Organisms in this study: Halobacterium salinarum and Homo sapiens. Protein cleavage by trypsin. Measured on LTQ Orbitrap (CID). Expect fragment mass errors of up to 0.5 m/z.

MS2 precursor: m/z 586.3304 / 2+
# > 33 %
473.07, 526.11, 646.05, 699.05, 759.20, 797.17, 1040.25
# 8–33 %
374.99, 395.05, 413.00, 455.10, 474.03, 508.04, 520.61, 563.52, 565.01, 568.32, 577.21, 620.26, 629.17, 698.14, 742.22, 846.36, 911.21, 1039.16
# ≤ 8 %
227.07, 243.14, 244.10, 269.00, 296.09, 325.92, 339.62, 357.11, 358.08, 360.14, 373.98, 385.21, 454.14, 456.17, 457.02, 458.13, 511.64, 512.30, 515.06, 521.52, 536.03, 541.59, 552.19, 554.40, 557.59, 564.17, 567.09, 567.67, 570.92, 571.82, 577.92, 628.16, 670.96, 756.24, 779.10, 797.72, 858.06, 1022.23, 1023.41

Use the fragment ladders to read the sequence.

Precursor at m/z 586.3304 and 2+, hence neutral mass 1170.646 Da.

y-ion ladder, read starting at the C-terminus, from H2O plus a proton (19.018):
y ion 374.99: +355.97 = a gap of unknown composition
y ion 474.03: +99.04 = V
y ion 646.05: +172.02 = maybe A + T, or D + G; order not shown
y ion 759.20: +113.15 = L/I
What remains between the final y ion and the whole peptide (MH+)? 412.45 = a gap of unknown composition

b ions, from the N-terminus, starting at a proton (1.007):
b2 227.07: +226.06 = maybe E + P, or L/I + L/I; order not shown
b ion 413.00: +185.93 = maybe W, or A + D, or E + G, or S + V; order not shown
b ion 526.11: +113.11 = L/I
b ion 698.14: +172.03 = maybe A + T, or D + G; order not shown
b ion 797.17: +99.03 = V
b ion 911.21: +114.04 = N
b ion 1040.25: +129.04 = E
Delta mass, final b ion to full peptide (MH+ minus water): 113.39 = L/I

Reading, N- to C-terminus: [gap 226.06][gap 185.93]L[gap 172.03]VNEL (unresolved stretches are given as masses). Each L may be isoleucine.

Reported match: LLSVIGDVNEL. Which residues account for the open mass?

226.06 Da is LL, whose residues add up to 226.168.
185.93 Da is SV, whose residues add up to 186.100.
172.03 Da is GD, whose residues add up to 172.048.
Total: 1170.650 Da calculated, 1170.646 Da from the precursor.

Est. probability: 99%
Peak labels:
ion	m/z
b10+	1040.25
y6+	646.05
b5+	526.11
y7+	759.20
b8+	797.17
b4+	413.00
y3+	374.99
b7+	698.14
b4-H2O+	395.05
b5-H2O+	508.04
parent-H2O++	577.21
b9+	911.21
y4+	474.03
y7-NH3+	742.22
y6-H2O+	628.16
b2+	227.07
y4-NH3+	457.02
b10-H2O+	1022.23
b3-H2O+	296.09